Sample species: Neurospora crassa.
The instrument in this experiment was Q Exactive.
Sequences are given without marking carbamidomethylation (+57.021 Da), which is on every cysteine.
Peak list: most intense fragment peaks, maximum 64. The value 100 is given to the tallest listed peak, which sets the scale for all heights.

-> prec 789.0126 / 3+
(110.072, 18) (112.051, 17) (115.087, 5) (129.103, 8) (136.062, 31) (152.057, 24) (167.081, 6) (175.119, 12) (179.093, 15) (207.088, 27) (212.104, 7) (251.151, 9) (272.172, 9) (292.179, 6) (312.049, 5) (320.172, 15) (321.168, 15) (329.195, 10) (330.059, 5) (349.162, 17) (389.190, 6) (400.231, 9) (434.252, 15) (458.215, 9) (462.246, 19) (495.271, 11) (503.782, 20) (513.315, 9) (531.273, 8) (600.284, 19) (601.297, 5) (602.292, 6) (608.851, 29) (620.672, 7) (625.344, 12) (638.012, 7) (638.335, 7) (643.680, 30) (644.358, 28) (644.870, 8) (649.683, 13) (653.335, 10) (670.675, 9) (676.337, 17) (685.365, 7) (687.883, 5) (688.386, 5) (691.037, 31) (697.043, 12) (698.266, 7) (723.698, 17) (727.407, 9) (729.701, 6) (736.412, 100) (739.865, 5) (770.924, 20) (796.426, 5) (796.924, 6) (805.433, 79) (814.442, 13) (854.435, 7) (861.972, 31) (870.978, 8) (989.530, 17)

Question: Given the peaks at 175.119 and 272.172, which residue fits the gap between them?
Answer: A residue mass of 97.053, that of proline (P), matches the observed gap of 97.053.

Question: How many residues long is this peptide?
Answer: Number of residues: 20.

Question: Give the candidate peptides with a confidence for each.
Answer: AAS(ph)HLS(ph)S(ph)PSAPLPQRPQQPR (confidence 98%)

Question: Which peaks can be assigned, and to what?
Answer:
y13++ 736.412
y10++ 608.851
y8++ 503.782
y14-H3PO4++ 770.924
b5-H3PO4 462.246
imm. H 110.072
y8-NH3 989.530
b4-H3PO4 349.162
y5 625.344
y1 175.119
y8-NH3++ 495.271
y2 272.172
y3 400.231
y13-H2O++ 727.407
b3-H3PO4 212.104
y12++ isotope 688.386
y12++ 687.883
a2 115.087

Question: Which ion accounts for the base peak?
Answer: At m/z 736.412: y13++, corresponding to the last 13 residues (PSAPLPQRPQQPR), charge 2+.

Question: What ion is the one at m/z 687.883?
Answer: m/z 687.883 = y12++; the last 12 residues (SAPLPQRPQQPR), charge 2+.

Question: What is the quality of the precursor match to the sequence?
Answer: The m/z should be 789.0132 in theory, so the error is -0.8 ppm.